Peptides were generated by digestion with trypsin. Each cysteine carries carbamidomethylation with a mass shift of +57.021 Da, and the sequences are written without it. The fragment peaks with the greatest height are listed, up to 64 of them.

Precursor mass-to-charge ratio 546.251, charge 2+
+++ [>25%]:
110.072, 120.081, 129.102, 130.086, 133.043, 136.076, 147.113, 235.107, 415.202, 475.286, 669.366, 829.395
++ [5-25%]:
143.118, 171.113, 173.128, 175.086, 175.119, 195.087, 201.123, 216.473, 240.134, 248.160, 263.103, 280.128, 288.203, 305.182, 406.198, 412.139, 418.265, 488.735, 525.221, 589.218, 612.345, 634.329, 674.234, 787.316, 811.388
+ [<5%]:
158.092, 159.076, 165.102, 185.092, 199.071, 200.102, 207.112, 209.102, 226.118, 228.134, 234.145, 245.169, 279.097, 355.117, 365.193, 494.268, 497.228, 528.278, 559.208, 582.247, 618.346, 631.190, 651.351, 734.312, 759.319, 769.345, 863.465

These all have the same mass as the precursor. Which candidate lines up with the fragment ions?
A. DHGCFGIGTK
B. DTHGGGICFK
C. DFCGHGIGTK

Best fit: C

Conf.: firm, 99%
Fragment matches: y1 = 147.11, y2 = 248.16, y3 = 305.18, y4 = 418.27, y5 = 475.29, y6 = 612.35, y7 = 669.37, y8 = 829.40, y8 2+ = 415.20, y9 2+ = 488.74, b2 = 263.10, b6 = 674.23, b7 = 787.32, y1-H2O = 129.10, y1-NH3 = 130.09, y7-H2O = 651.35, y8-H2O = 811.39, y8-H2O 2+ = 406.20, a2 = 235.11, a7 = 759.32, internal-GI-CO = 143.12, internal-GT = 159.08, internal-GI = 171.11, internal-GH = 195.09, internal-GIG = 228.13, internal-CGH = 355.12, internal-GHGI = 365.19, internal-CGHG = 412.14, H immonium = 110.07, F immonium = 120.08, C(cam) immonium = 133.04